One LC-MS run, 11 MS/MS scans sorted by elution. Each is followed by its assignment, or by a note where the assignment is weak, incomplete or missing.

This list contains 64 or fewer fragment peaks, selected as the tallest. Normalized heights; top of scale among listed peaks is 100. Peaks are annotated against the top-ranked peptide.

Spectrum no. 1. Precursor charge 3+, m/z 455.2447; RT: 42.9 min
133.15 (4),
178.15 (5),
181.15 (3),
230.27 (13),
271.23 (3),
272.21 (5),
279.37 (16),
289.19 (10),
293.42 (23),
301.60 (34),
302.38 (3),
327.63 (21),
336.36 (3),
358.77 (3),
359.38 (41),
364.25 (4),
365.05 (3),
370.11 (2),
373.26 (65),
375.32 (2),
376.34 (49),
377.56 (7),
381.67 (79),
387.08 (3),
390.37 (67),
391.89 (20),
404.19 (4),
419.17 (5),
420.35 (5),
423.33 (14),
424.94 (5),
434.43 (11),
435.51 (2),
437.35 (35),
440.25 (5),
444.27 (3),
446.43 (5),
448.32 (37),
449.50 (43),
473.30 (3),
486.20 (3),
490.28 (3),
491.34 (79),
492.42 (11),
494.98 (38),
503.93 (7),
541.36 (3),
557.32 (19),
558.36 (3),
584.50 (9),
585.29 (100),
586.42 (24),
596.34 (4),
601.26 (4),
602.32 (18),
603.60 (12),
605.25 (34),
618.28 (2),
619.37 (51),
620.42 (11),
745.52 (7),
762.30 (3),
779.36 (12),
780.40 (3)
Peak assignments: y1 +K(tmt) (376.34), y2 +D (491.34), y3 +Q (619.37), y4 +C(cam) (779.36), y4^2+ (390.37), b2 +(tmt)-AF (448.32), b3 +H (585.29), b3^2+ (293.42), b4 +C(cam) (745.52), b4^2+ (373.26), b5^2+ +Q (437.35), b6^2+ +D (494.98), y2-H2O (473.30), y3-NH3 (602.32), a2 (420.35), a3 (557.32), prec-H2O^3+ (449.50), y2 isotope (492.42), b3 isotope (586.42), y3 isotope (620.42), y4 isotope (780.40)
Best match: (tmt)-AFHC(cam)QDK(tmt), confident, 99%
Calculated monoisotopic mass: 1362.7120 Da
Explained intensity: 62%
Organism: Paratrimastix pyriformis
Neutral mass: 1362.712 Da

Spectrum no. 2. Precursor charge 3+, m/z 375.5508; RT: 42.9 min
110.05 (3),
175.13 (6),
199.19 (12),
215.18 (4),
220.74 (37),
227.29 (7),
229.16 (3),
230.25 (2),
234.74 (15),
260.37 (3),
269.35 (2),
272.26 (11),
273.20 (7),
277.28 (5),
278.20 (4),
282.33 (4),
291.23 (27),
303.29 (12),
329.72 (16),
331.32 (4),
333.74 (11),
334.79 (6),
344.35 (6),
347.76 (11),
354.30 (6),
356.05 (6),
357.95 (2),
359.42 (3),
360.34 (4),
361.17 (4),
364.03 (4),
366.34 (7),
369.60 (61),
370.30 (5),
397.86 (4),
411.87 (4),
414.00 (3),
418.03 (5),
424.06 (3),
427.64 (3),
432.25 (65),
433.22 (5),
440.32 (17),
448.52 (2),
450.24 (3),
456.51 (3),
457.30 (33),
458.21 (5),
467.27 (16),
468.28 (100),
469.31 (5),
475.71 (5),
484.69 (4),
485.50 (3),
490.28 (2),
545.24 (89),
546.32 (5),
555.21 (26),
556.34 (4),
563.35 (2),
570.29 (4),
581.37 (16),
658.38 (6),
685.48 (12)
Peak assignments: y1 +R (175.13), y2 +Q (303.29), y3 +H (440.32), y3^2+ (220.74), y4 +D (555.21), b1 +(tmt)-N (344.35), b2 +L (457.30), b4 +LD (685.48), prec-H2O^3+ (369.60), H immonium (110.05), b2 isotope (458.21), y4 isotope (556.34)
Best match: (tmt)-NLLDHQR, tentative, 50%; else (tmt)-NILDHQR, tentative, 50%
The sequence fits with Ile and with Leu.
Neutral mass: 1123.631 Da

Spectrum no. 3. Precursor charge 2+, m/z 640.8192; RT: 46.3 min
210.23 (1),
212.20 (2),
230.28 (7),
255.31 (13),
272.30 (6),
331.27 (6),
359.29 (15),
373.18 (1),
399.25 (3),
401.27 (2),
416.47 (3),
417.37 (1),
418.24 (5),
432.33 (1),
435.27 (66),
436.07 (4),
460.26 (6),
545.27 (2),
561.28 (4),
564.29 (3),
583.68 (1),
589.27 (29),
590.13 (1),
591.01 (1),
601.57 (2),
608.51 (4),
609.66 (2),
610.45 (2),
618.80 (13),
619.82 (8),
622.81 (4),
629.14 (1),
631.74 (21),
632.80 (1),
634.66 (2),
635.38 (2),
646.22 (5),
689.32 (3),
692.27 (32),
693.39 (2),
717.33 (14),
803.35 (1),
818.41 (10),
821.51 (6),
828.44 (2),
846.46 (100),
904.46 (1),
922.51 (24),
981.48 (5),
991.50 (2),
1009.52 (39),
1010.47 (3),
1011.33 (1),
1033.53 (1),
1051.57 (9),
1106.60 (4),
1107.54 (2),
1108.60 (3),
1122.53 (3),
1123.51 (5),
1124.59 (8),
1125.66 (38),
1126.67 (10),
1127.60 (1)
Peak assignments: y2 +PR (272.30), y3 +Y (435.27), y4 +E (564.29), y6 +GA (692.27), y7 +E (821.51), y8 +T (922.51), b1 +(tmt)-E (359.29), b2 +T (460.26), b3 +E (589.27), b4 +G (646.22), b5 +A (717.33), b6 +E (846.46), b7 +Y (1009.52), b8 +P (1106.60), y2-NH3 (255.31), y3-NH3 (418.24), b7-H2O (991.50), a1 (331.27), a3 (561.28), a5 (689.32), a6 (818.41), a7 (981.48), prec-H2O^2+ (631.74), y3 isotope (436.07), b3 isotope (590.13), y6 isotope (693.39), b7 isotope (1010.47), b8 isotope (1107.54)
Best match: (tmt)-ETEGAEYPR, confident, 99%
Calculated monoisotopic mass: 1279.6247 Da
Explained intensity: 74%
Organism: Paratrimastix pyriformis
Neutral mass: 1279.624 Da

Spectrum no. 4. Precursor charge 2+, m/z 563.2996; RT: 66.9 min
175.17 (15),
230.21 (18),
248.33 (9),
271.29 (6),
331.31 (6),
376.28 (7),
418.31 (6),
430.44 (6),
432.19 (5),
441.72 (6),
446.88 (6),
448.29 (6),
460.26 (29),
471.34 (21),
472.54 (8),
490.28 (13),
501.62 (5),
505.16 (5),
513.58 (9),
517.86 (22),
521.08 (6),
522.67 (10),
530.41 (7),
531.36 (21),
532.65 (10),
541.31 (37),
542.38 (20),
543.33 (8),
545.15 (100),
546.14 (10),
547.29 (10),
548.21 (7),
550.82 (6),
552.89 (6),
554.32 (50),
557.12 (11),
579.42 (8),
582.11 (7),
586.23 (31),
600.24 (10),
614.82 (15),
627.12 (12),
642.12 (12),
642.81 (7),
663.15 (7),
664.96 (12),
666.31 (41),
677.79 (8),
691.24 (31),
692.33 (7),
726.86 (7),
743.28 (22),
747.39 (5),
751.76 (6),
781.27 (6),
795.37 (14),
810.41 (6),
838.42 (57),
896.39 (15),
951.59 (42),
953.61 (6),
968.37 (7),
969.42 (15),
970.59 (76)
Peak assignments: y1 +R (175.17), y5 (666.31), y6 +E (795.37), b1 +(tmt)-T (331.31), b2 +E (460.26), b3 +A (531.36), b4 +C(cam) (691.24), b5 +F (838.42), b6 +I (951.59), y3-NH3 (418.31), a2 (432.19), a5 (810.41), prec-H2O^2+ (554.32), b4 isotope (692.33)
Best match: (tmt)-TEAC(cam)FIR, confident, 98%
Calculated monoisotopic mass: 1124.5851 Da
Explained intensity: 32%
Organism: Paratrimastix pyriformis
Neutral mass: 1124.585 Da

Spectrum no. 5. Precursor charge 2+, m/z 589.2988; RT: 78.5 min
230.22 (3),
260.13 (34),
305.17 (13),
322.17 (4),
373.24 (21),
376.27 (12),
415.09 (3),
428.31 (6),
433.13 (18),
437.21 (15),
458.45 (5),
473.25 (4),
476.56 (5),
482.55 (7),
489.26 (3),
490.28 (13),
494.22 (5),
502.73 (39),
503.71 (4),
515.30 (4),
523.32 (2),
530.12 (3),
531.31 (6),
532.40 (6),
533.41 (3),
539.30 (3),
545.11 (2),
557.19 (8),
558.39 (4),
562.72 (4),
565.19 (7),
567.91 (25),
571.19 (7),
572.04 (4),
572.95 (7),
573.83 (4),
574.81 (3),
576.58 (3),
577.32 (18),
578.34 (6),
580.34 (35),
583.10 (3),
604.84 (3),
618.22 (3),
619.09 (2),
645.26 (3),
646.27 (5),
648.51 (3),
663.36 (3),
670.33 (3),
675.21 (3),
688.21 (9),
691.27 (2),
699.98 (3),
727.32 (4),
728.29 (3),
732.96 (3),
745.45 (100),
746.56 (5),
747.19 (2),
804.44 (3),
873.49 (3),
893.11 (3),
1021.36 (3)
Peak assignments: y1 +K(tmt) (376.27), y2 +N (490.28), y3 +S (577.32), y5 +PA (745.45), y5^2+ (373.24), y6 +Q (873.49), y6^2+ (437.21), y7^2+ +M (502.73), b2 +(ac)-MM (305.17), b3 +Q (433.13), b4 +P (530.12), b6 +AS (688.21), y2-NH3 (473.25), y5-H2O (727.32), b3-H2O (415.09), b6-H2O (670.33), prec-H2O^2+ (580.34), y3 isotope (578.34), y5 isotope (746.56)
Best match: (ac)-MMQPASNK(tmt), confident, 99%
Calculated monoisotopic mass: 1176.5834 Da
Explained intensity: 59%
Organism: Paratrimastix pyriformis
Neutral mass: 1176.583 Da

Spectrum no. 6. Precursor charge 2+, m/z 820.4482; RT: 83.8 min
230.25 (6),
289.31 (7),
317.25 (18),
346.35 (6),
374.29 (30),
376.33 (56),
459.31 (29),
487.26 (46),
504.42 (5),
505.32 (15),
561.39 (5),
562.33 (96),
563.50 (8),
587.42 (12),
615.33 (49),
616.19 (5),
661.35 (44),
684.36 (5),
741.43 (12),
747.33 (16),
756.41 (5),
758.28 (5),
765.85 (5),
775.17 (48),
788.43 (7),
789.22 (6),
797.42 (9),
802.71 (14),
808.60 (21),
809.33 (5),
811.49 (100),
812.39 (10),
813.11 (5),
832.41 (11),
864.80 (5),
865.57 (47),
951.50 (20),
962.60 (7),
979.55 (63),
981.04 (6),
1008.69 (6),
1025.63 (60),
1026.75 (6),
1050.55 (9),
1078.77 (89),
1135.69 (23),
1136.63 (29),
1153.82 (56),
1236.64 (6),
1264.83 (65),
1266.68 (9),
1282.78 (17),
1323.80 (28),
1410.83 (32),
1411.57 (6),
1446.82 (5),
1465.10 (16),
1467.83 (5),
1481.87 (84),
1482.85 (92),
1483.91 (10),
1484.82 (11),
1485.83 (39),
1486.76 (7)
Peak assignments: y1 +K(tmt) (376.33), y2 +E (505.32), y3 +G (562.33), y4 +V (661.35), y5 +F (808.60), y6 +G (865.57), y7 +C(cam) (1025.63), y8 +Q (1153.82), y9 +I (1266.68), y10 +G (1323.80), b1 +(tmt)-S (317.25), b2 +G (374.29), b3 +I (487.26), b4 +Q (615.33), b6 +C(cam)G (832.41), b7 +F (979.55), b8 +V (1078.77), b9 +G (1135.69), b10 +E (1264.83), y7-NH3 (1008.69), y7-H2O^2+ (504.42), y8-NH3 (1136.63), b5-NH3 (758.28), b7-NH3 (962.60), a1 (289.31), a2 (346.35), a3 (459.31), a4 (587.42), a7 (951.50), a8 (1050.55), a10 (1236.64), prec-H2O^2+ (811.49), y3 isotope (563.50), b4 isotope (616.19), y7 isotope (1026.75)
Best match: (tmt)-SGIQC(cam)GFVGEK(tmt), confident, 99%
Calculated monoisotopic mass: 1638.8805 Da
Explained intensity: 69%
Organism: Paratrimastix pyriformis
Neutral mass: 1638.882 Da

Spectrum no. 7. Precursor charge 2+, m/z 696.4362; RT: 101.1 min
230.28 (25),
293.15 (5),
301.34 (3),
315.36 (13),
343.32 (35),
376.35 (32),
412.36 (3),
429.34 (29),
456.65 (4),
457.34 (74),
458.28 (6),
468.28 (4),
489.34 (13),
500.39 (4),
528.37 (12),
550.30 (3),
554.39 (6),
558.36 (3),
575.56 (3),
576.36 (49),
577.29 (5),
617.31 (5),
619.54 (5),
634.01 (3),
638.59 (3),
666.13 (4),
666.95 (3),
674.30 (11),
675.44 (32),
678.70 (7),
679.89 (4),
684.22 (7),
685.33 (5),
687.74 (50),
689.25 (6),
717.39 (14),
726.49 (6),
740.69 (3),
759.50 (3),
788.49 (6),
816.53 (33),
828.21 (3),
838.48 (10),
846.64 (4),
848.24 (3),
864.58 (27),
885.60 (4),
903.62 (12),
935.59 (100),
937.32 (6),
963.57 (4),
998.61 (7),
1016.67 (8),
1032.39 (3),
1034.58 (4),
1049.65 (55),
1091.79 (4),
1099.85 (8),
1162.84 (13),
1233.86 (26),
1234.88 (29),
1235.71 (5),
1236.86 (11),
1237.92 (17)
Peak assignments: y1 +K(tmt) (376.35), y2 +I (489.34), y3 +S (576.36), y4 +V (675.44), y5 +Y (838.48), y6 +P (935.59), y6^2+ (468.28), y7 +N (1049.65), b1 +(tmt)-L (343.32), b2 +N (457.34), b3 +P (554.39), b4 +Y (717.39), b5 +V (816.53), b6 +S (903.62), b7 +I (1016.67), y3-H2O (558.36), b6-H2O (885.60), b7-H2O (998.61), a1 (315.36), a2 (429.34), a5 (788.49), prec-H2O^2+ (687.74), b2 isotope (458.28), y3 isotope (577.29)
Best match: (tmt)-LNPYVSIK(tmt), confident, 99%
Calculated monoisotopic mass: 1390.8590 Da
Explained intensity: 66%
Organism: Paratrimastix pyriformis
Neutral mass: 1390.858 Da

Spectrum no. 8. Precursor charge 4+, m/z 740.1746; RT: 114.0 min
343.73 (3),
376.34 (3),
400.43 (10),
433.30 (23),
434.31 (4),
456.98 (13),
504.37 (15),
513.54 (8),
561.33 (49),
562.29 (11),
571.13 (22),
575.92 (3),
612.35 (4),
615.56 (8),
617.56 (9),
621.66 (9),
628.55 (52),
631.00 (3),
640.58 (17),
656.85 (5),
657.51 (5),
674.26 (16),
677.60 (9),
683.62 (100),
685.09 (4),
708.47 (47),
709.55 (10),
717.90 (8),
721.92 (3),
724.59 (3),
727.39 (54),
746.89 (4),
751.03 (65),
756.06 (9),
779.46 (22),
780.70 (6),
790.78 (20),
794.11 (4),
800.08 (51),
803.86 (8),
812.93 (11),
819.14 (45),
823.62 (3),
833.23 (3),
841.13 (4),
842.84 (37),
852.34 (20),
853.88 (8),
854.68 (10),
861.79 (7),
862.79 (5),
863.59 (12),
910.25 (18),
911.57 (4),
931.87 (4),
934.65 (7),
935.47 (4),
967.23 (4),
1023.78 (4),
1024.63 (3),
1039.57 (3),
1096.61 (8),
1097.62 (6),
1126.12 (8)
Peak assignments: y1 +K(tmt) (376.34), y2 +G (433.30), y3 +A (504.37), y4 +G (561.33), y5 +F (708.47), y6 +A (779.46), y8 +EM (1039.57), y9 +G (1096.61), y10^2+ +H (617.56), y12^2+ +LT (724.59), y14^2+ +PT (823.62), y15^2+ +G (852.34), b2^2+ +(tmt)-K(tmt)V (343.73), b3^2+ +L (400.43), b4^2+ +L (456.98), b5^2+ +I (513.54), b6^2+ +D (571.13), b7^2+ +D (628.55), b10^2+ +GPT (756.06), b13^3+ +LTH (621.66), b14^3+ +G (640.58), b15^3+ +E (683.62), b16^3+ +M (727.39), b17^2+ +A (1126.12), b17^3+ (751.03), b18^3+ +F (800.08), b19^3+ +G (819.14), b11^2+ or b19-H2O^3+ (812.93), b20^3+ or y15-H2O^2+ (842.84), y2 isotope (434.31), y4 isotope (562.29), y5 isotope (709.55), y9 isotope (1097.62)
Best match: (tmt)-K(tmt)VLLIDDGPTLTHGEMAFGAGK(tmt), confident, 99%
Calculated monoisotopic mass: 2956.6664 Da
Explained intensity: 78%
Organism: Paratrimastix pyriformis
Neutral mass: 2956.669 Da

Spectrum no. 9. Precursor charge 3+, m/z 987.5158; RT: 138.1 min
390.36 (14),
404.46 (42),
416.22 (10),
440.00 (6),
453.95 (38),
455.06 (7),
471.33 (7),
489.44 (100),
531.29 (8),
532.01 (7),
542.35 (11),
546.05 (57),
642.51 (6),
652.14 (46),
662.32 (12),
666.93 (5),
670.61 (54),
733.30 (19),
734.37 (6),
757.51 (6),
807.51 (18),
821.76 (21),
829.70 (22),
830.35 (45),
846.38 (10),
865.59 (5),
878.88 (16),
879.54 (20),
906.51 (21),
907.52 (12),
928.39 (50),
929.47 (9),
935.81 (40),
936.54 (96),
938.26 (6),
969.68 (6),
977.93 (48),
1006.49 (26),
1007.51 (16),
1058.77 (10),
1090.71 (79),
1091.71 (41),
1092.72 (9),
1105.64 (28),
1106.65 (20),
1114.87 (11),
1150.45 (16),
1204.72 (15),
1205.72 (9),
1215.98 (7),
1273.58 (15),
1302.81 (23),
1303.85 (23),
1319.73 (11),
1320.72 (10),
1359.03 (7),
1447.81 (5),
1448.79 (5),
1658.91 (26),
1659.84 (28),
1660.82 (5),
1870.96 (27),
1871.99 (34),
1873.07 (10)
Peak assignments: y4 (416.22), y5 +D (531.29), y6 +M (662.32), y7 +A (733.30), y8 +L (846.38), y9 +C(cam) (1006.49), y10 +V (1105.64), y11 +V (1204.72), y12 +D (1319.73), y13 +Q (1447.81), y15 +PN (1658.91), y15^2+ (830.35), y17 +PD (1870.96), y17^2+ (935.81), b2 +(tmt)-LQ (471.33), b3 +A (542.35), b4 +Q (670.61), b5 +H (807.51), b5^2+ (404.46), b6 +V (906.51), b6^2+ (453.95), b7^2+ +A (489.44), b8 +L (1090.71), b8^2+ (546.05), b10 +PD (1302.81), b10^2+ (652.14), b12^2+ +PN (757.51), b13^2+ +Q (821.76), b15^2+ +DV (928.39), b16^2+ +V (977.93), b18^2+ +C(cam)L (1114.87), b19^2+ +A (1150.45), b20^2+ +M (1215.98), b21^2+ +D (1273.58), a4 (642.51), y7 isotope (734.37), b6 isotope (907.52), y9 isotope (1007.51), b8 isotope (1091.71), y10 isotope (1106.65), y11 isotope (1205.72), b10 isotope (1303.85), y12 isotope (1320.72), y13 isotope (1448.79), y15 isotope (1659.84), y17 isotope (1871.99)
Best match: (tmt)-LQAQHVALPDPNQDVVC(cam)LAMDAVAR, confident, 99%
Calculated monoisotopic mass: 2959.5211 Da
Explained intensity: 82%
Organism: Paratrimastix pyriformis
Neutral mass: 2959.526 Da

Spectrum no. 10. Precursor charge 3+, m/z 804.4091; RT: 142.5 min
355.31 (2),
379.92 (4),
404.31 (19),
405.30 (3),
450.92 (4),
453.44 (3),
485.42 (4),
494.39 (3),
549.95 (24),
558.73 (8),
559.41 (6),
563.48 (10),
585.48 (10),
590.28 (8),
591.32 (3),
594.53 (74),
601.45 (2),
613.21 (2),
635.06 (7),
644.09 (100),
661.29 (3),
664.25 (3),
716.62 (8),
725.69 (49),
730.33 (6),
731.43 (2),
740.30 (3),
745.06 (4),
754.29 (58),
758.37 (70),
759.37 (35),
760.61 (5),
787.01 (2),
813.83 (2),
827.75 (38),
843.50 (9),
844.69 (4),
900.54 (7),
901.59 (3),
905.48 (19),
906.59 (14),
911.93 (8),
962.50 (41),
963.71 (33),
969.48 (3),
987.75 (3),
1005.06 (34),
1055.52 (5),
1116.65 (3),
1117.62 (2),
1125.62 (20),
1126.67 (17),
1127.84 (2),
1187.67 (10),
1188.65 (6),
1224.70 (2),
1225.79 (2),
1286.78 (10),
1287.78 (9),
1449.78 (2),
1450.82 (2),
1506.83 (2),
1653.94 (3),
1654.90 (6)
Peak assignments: y3 +TQR (404.31), y4 +W (590.28), y5 +A (661.29), y6 +P (758.37), y6^2+ (379.92), y7 +F (905.48), y7^2+ (453.44), y8 +G (962.50), y9 +Y (1125.62), y9^2+ (563.48), y10 +V (1224.70), b3 +(tmt)-IEE (601.45), b4 +E (730.33), b5 +L (843.50), b6 +G (900.54), b8 +SE (1116.65), b9 +A (1187.67), b9^2+ (594.53), b10 +V (1286.78), b10^2+ (644.09), b11 +Y (1449.78), b11^2+ (725.69), b12 +G (1506.83), b12^2+ (754.29), b13 +F (1653.94), b13^2+ (827.75), b7-H2O (969.48), b8-H2O^2+ (549.95), b9-H2O^2+ (585.48), b10-H2O^2+ (635.06), b12-H2O^2+ (745.06), y3 isotope (405.30), y4 isotope (591.32), b4 isotope (731.43), y6 isotope (759.37), b5 isotope (844.69), b6 isotope (901.59), y7 isotope (906.59), b8 isotope (1117.62), y9 isotope (1126.67), b9 isotope (1188.65), y10 isotope (1225.79), b10 isotope (1287.78), b11 isotope (1450.82)
Best match: (tmt)-IEEELGSEAVYGFPAWTQR, confident, 99%
Calculated monoisotopic mass: 2410.2008 Da
Explained intensity: 84%
Organism: Paratrimastix pyriformis
Neutral mass: 2410.205 Da

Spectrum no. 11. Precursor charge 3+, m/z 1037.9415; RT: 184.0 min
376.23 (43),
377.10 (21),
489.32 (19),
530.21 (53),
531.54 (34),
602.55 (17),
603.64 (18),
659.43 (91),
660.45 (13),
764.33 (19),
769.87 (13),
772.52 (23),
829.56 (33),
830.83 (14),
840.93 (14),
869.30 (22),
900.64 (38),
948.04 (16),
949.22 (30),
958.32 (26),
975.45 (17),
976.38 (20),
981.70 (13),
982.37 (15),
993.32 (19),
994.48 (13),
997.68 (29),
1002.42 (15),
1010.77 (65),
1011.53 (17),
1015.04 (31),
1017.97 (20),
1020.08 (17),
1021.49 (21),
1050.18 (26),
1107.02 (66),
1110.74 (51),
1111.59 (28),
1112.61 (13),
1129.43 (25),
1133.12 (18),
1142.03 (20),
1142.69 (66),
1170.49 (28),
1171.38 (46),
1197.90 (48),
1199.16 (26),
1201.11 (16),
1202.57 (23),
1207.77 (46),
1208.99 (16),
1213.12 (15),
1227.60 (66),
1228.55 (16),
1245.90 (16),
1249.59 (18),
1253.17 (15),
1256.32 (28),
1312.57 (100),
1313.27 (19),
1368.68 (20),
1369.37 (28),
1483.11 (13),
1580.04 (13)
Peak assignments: y1 +K(tmt) (376.23), y2 +L (489.32), y3 +L (602.55), y4 +G (659.43), y5 +L (772.52), y7 +AG (900.64), y10 +IAL (1197.90), b7 (997.68), b8 +L (1110.74), b16^2+ (1015.04), b17^2+ +A (1050.18), b18^2+ +L (1107.02), b19^2+ +A (1142.03), b21^2+ +GL (1227.60), b23^2+ +GL (1312.57), b19-H2O^2+ (1133.12), y6 or b13^2+ (829.56), b15-H2O^2+ or y16-H2O^2+ (949.22), y16^2+ or b15^2+ (958.32), y4 isotope (660.45), b8 isotope (1111.59)
Best match: (tmt)-EIIQGVQLSPAEYQEIALAGLGLLK(tmt), confident, 99%
Calculated monoisotopic mass: 3110.7997 Da
Explained intensity: 45%
Neutral mass: 3110.803 Da

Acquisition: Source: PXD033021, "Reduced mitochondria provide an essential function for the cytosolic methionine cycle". The biological source of the sample is Paratrimastix pyriformis. Experimental condition: material: cells; tmt channels: differential centrifugation subcellular fractions (LOPIT). The protease here was trypsin. Recorded with CID fragmentation (instrument: Orbitrap Fusion). Fragment tolerance: 0.5 m/z.